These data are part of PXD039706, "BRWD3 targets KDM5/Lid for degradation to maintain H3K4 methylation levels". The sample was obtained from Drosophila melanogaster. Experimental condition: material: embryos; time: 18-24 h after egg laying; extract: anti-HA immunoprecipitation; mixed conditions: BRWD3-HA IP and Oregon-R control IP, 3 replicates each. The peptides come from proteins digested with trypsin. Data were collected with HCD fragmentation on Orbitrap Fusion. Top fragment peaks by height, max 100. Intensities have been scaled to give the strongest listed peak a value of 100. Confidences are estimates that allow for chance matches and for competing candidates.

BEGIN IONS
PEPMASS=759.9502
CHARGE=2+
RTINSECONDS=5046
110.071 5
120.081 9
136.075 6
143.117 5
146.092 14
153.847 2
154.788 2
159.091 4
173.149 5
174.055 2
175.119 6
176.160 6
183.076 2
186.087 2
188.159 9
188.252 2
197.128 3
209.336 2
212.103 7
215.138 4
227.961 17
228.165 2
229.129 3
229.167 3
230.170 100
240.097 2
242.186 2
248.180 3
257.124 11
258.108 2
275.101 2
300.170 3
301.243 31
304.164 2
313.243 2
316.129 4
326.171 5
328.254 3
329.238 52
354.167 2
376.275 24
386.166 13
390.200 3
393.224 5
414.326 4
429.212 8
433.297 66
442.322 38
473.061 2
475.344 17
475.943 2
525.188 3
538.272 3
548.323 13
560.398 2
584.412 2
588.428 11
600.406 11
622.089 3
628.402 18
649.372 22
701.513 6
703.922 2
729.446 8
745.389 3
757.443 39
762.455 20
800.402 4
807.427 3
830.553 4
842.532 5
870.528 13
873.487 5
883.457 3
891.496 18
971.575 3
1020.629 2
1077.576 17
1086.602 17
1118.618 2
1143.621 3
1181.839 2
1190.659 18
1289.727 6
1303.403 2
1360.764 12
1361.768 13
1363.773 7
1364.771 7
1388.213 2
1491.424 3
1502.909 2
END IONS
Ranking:
  (+229.16)-VLWEITDGK(+229.16) (99%)
Molecular formula: C65[13C]8H117N13[15N]2O19
Monoisotopic mass: 1517.8859 Da
Precursor error: -0.1 ppm
Matched intensity: 65%
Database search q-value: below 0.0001
Protein's organism: Drosophila melanogaster
Order not shown by the fragments: none
Explained peaks:
- whole tag, 230.170
- y2, 433.297
- b1, 329.238
- b4, 757.443
- b2, 442.322
- a1, 301.243
- y1, 376.275
- y4, 649.372
- y5, 762.455
- y6, 891.496
- y8, 1190.659
- b3, 628.402
- y7, 1077.576
- b7, 1086.602
- b5, 870.528
- y3, 548.323
- a3, 600.406
- a4, 729.446
- int. LWE, 429.212
- y6-H2O, 873.487
- a5, 842.532
- a2, 414.326
- int. IT, 215.138
- int. WE, 316.129
- Imm-W, 159.091
- b6, 971.575
- int. IT-H2O, 197.128
- int. LW, 300.170
- b8, 1143.621